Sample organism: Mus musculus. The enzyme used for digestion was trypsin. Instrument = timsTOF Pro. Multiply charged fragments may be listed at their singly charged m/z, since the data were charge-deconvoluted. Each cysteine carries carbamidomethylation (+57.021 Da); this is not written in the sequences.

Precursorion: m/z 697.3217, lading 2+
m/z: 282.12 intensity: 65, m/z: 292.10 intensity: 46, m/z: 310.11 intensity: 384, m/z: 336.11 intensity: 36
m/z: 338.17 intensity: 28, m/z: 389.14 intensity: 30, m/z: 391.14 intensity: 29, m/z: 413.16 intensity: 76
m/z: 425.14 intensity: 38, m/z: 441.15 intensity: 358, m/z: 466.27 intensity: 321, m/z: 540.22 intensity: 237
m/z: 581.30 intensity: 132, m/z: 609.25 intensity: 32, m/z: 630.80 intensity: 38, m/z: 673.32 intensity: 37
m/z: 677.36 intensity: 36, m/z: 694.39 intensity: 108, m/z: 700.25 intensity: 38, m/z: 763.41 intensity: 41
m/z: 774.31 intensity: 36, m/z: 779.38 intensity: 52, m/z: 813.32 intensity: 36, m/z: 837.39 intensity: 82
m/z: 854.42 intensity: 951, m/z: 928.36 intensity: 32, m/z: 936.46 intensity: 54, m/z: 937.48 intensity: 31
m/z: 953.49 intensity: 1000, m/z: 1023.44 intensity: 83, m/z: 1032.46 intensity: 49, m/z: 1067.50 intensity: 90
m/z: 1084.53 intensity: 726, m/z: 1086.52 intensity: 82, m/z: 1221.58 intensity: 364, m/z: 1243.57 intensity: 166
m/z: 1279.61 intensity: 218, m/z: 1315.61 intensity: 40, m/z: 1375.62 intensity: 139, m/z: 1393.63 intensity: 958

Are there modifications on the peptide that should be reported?
None to report.

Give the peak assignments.
466.27 -> y3 +KYR; 581.30 -> y4 +D; 694.39 -> y5 +L; 854.42 -> y6 +C; 953.49 -> y7 +V; 1084.53 -> y8 +M; 1221.58 -> y9 +H; 310.11 -> b3 +DGH; 441.15 -> b4 +M; 540.22 -> b5 +V; 700.25 -> b6 +C; 813.32 -> b7 +L; 928.36 -> b8 +D; 677.36 -> y5-NH3; 837.39 -> y6-NH3; 936.46 -> y7-NH3; 1067.50 -> y8-NH3; 630.80 -> y10-H2O²⁺; 292.10 -> b3-H2O; 282.12 -> a3; 413.16 -> a4; 1393.63 -> prec; 391.14 -> MVC internal

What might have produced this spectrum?
  DGHMVCLDKYR | confident

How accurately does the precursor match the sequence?
The expected m/z is 697.3212, making the error +0.7 ppm.

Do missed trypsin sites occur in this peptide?
1 (after K9).

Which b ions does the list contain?
b3, b4, b5, b6, b7 and b8.